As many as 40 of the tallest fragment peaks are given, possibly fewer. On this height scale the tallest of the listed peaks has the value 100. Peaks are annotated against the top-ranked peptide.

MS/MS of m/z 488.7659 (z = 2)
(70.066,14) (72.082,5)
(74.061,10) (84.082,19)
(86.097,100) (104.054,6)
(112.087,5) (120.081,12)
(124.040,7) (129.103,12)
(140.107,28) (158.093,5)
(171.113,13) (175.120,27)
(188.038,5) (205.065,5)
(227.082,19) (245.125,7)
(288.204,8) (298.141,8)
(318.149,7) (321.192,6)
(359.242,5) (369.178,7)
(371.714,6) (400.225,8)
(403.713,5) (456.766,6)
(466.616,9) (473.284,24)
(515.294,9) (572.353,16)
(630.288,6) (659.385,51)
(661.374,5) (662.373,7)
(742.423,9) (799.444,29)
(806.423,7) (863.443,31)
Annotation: 175.120: y1 +R; 288.204: y2 +I; 359.242: y3 +A; 473.284: y4 +N; 572.353: y5 +V; 659.385: y6 +S; 806.423: y7 +M[Oxidation]; 403.713: y7++; 863.443: y8 +G; 171.113: b2 +IG; 318.149: b3 +M[Oxidation]; 158.093: y1-NH3; 321.192: y6-H2O++; 742.423: y7-CH4SO; 371.714: y7-CH4SO++; 799.444: y8-CH4SO; 456.766: precursor-CH4SO++; 205.065: int(GM[Oxidation]); 72.082: imm. V; 86.097: imm. L/I; 104.054: imm. M; 112.087: imm. R-NH3
Top candidate: IGM[Oxidation]SVNAIR
Chance of being right: 0.99
Mods: oxidation on M3
Calculated mass: 975.5172 Da
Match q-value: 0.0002
Protein match: Transcription elongation factor A protein 1 (TCEA1, P23193)
Order not fixed by the main ion series: none

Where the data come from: Sample: Homo sapiens. Sample details: strain: U2OS; material: cells (histone gel bands from total extract). Digestion: trypsin. Run on Q Exactive HF, fragmented with HCD.